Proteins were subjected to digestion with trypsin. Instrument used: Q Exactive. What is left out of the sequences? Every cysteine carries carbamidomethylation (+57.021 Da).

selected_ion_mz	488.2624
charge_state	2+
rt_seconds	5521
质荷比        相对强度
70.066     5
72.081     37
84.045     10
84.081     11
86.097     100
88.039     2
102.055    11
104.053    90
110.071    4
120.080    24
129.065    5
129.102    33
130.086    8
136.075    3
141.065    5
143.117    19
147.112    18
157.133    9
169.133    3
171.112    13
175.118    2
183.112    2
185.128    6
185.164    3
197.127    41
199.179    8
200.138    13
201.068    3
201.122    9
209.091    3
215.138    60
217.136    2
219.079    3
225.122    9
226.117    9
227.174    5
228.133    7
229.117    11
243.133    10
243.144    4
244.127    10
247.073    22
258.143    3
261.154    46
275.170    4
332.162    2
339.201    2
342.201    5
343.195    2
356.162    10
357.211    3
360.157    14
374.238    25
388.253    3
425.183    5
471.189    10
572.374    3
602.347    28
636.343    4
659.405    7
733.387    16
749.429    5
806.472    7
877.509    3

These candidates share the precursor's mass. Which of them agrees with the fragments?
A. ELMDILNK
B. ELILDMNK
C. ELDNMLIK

Which one? A, ELMDILNK. Per candidate, the matched b and y ions number 6 for A, 4 for B and 3 for C.

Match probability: 99%
Annotated peaks:
  84.05 E-18 immonium
  84.08 K-17 immonium
  86.10 L/I immonium
  88.04 D immonium
  102.06 a1
  104.05 M immonium
  129.10 y1-18
  130.09 y1-17
  147.11 y1
  199.18 IL-28 internal
  200.14 LN-28 internal
  201.12 DI-28 internal
  215.14 a2
  219.08 MD-28 internal
  225.12 b2-18
  227.17 IL internal
  228.13 LN internal
  229.12 DI internal
  243.13 b2
  243.14 y2-18
  244.13 y2-17
  247.07 MD internal
  261.15 y2
  342.20 DIL internal
  356.16 b3-18
  357.21 y3-17
  360.16 LMD internal
  374.24 y3
  471.19 b4-18
  602.35 y5
  733.39 y6
Probably mixed in: VAFSALLQK/2 at m/z 488.80, with b2 171.11, y2 275.17, y3 388.25, y5 572.37, y6 659.41, y7 806.47, y8 877.51